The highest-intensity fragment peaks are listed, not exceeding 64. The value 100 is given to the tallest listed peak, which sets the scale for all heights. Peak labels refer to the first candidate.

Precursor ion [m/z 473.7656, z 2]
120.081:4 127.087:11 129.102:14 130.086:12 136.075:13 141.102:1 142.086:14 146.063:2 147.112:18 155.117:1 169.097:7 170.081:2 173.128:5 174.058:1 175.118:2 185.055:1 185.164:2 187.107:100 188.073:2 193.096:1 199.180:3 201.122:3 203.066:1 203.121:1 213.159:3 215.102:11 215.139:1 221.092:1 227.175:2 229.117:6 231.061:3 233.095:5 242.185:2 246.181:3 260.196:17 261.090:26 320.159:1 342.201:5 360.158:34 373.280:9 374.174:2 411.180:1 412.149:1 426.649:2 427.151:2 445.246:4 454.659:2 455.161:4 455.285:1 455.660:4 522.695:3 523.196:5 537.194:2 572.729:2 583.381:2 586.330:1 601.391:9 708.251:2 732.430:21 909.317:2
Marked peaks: 147.11 y1 +K, 260.20 y2 +L, 373.28 y3 +I, 601.39 y5 +EV, 732.43 y6 +M, 215.10 b2 +DV, 129.10 y1-H2O, 130.09 y1-NH3, 242.19 y2-H2O, 583.38 y5-H2O, 187.11 a2, 185.16 internal VI-CO, 199.18 internal IL-CO, 201.12 internal EV-CO, 213.16 internal VI, 227.18 internal IL, 229.12 internal EV, 233.10 internal ME-CO, 261.09 internal ME, 342.20 internal EVI, 360.16 internal VME, 455.29 internal EVIL
ID: DVMEVILK, 99%
PTMs: none
Chemical formula: C42H75N9O13S
Calculated monoisotopic mass: 945.5205 Da
Precursor mass error: -4.1 ppm
Share of listed intensity explained: 72%
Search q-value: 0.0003
Protein: L-2-hydroxyglutarate dehydrogenase, mitochondrial (L2hgdh, Q91YP0)
Precursor neutral mass: 945.517 Da

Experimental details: The specimen is from Mus musculus. Conditions of this sample: material: male germ cells; time: round spermatids; fraction: fraction 1. The enzyme used for digestion was trypsin. Recorded with HCD fragmentation (instrument: Q Exactive HF).